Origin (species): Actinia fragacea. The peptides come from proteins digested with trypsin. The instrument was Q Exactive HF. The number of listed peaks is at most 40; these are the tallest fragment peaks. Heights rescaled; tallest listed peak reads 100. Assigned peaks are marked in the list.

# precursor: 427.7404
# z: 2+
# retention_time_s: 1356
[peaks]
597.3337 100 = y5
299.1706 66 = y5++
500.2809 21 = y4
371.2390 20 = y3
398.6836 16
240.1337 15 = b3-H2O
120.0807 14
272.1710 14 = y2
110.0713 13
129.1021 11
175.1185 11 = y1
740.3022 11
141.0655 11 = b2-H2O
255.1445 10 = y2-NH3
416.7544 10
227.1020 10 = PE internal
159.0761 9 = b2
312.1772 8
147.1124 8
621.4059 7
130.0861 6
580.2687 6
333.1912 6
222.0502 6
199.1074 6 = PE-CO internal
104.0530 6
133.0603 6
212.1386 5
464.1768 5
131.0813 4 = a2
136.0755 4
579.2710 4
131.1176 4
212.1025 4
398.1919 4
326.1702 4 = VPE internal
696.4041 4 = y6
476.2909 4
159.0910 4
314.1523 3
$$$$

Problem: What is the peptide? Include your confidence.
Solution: GTVPEVPR
Posterior probability: 99%

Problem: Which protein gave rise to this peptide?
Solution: Endothelin-converting enzyme 1-like (LOC116288204, A0A6P8HDV5, Actinia tenebrosa), residues 404 to 411.

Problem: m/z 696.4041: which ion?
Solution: Ion y6 is the peak at m/z 696.4041: the last 6 residues (VPEVPR), charge 1+.

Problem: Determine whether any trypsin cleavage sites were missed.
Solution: Zero missed sites.